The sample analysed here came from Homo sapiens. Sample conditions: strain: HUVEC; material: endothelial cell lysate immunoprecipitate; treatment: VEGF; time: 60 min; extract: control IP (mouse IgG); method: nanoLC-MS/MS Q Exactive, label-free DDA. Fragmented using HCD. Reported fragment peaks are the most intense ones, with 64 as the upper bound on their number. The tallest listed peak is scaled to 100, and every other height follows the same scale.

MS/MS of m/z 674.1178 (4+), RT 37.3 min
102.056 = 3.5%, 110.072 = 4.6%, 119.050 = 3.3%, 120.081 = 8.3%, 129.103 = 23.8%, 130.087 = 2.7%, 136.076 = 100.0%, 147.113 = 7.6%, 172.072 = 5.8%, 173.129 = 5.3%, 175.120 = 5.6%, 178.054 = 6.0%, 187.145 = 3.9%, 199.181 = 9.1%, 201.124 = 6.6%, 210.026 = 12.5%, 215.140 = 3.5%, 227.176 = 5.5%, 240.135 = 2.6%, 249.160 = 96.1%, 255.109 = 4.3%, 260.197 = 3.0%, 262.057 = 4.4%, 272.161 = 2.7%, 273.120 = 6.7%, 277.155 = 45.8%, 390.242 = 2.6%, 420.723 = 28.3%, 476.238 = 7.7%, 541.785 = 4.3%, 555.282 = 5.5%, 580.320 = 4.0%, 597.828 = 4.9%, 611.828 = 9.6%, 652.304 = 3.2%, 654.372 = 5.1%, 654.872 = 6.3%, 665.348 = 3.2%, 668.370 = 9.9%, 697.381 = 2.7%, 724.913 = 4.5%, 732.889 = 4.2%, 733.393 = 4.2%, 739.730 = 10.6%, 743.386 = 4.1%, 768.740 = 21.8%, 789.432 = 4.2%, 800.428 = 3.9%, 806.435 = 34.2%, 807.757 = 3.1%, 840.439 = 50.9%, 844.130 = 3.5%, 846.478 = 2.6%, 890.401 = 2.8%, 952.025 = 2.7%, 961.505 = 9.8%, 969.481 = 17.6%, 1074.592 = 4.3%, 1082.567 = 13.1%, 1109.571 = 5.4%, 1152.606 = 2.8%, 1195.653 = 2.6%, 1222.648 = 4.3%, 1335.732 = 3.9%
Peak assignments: 175.120 y1 +R, 580.320 y4 +NKY, 743.386 y5 +Y, 840.439 y6 +P, 420.723 y6^2, 969.481 y7 +E, 1082.567 y8 +L, 541.785 y8^2, 1195.653 y9 +L, 654.872 y10^2 +L, 952.025 y15^2, 739.730 y19^3, 1152.606 y20^2 +S, 768.740 y20^3, 844.130 y22^3 +LL, 277.155 b2 +YL, 390.242 b3 +L, 806.435 b15^2, 476.238 y7-H2O^2, 249.160 a2, 173.129 internal LS-CO, 199.181 internal LL-CO, 201.124 internal LS, 227.176 internal LL, 273.120 internal SGAG, 102.056 E immonium, 110.072 H immonium, 136.076 Y immonium
Call: YLLSGAGEHLKTDLLLEPYNKYR - secure
Mods: none | Formula: C124H193N31O36 | Explained intensity: 72% | Bonds covered: 13 of 22 | Order taken from the database: G5-E8, H9-D13, N20-Y22